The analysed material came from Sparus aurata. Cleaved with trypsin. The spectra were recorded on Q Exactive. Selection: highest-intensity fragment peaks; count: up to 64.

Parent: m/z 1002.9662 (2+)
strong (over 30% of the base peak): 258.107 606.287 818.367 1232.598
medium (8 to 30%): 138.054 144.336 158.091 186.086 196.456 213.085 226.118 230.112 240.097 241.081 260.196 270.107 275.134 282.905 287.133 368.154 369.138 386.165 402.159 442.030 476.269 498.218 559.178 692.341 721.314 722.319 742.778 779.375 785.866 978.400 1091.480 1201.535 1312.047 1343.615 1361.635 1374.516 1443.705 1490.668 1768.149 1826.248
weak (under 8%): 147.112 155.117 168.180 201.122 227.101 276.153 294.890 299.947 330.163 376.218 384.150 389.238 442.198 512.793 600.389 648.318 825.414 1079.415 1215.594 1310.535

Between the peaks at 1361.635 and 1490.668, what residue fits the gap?
A gap of 129.033 fits glutamate (E), residue mass 129.043.

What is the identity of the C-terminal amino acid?
That is lysine (K).

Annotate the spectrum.
147.11 → y1 +K
276.15 → y2 +E
389.24 → y3 +L
476.27 → y4 +S
692.34 → y6 +SE
779.38 → y7 +S
1232.60 → y11
1361.64 → y12 +E
1490.67 → y13 +E
186.09 → b2 +NA
287.13 → b3 +T
402.16 → b4 +D
1343.62 → y12-H2O
270.11 → b3-NH3
384.15 → b4-H2O
498.22 → b5-NH3
158.09 → a2
330.16 → int. TDL

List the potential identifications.
1. NATDLEEPDLQSSESLEK (99%)

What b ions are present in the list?
b2, b3 and b4.

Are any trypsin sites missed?
The peptide contains none.

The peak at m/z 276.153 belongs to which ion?
m/z 276.153 is assigned as y2, that is, the last 2 residues (EK), charge 1+.

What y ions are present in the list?
y1, y2, y3, y4, y6, y7, y11, y12 and y13.